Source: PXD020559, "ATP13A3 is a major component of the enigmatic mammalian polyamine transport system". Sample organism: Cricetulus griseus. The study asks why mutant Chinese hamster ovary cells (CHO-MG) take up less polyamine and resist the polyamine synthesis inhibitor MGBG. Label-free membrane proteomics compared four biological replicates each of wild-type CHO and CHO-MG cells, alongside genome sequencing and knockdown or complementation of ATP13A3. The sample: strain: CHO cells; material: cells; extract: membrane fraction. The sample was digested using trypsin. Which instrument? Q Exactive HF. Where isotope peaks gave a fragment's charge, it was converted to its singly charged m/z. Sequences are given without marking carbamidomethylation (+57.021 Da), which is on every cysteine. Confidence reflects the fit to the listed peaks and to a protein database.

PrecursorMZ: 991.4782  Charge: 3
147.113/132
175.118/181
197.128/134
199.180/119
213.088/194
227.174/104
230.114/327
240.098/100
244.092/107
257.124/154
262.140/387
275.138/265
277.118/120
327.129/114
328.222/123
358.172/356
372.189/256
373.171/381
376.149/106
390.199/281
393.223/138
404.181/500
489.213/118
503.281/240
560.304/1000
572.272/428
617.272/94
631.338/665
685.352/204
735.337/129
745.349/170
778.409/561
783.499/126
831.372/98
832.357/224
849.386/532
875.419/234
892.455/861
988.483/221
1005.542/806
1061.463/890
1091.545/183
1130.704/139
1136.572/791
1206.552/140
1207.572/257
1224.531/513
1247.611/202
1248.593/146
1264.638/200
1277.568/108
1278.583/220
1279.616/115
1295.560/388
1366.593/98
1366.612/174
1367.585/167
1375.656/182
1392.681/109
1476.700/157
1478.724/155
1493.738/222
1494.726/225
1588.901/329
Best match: LLTMEM[Oxidation]NPDYAAITQQMLNFAGLQDK
Certainty: toss-up, 55%
Competing matches: LLTM[Oxidation]EMNPDYAAITQQMLNFAGLQDK, toss-up, 45%
Same sequence; the site is what is uncertain.
Precursor neutral mass: 2971.413 Da
Ion assignments (top candidate): y1 147.113; a2 199.180; int(PD) 213.088; b2 227.174; int(TQ) 230.114; int(QD) 244.092; int(QQ) 257.124; y2 262.140; int(NPD) 327.129; b3 328.222; int(TQQ) 358.172; y3-H2O 372.189; y3-NH3 373.171; int(PDY) 376.149; y3 390.199; int(TQQM) 489.213; y4 503.281; y5 560.304; y6 631.338; b6 735.337; y7 778.409; b7-H2O 831.372; b7-NH3 832.357; b7 849.386; y8-NH3 875.419; y8 892.455; y9 1005.542; b9 1061.463; y10 1136.572; b10 1224.531; y11-NH3 1247.611; y22-H2O^2 1248.593; y11 1264.638; b11-H2O 1277.568; b11 1295.560; b12 1366.593; y12-NH3 1375.656; y12 1392.681; y13-NH3 1476.700; y13 1493.738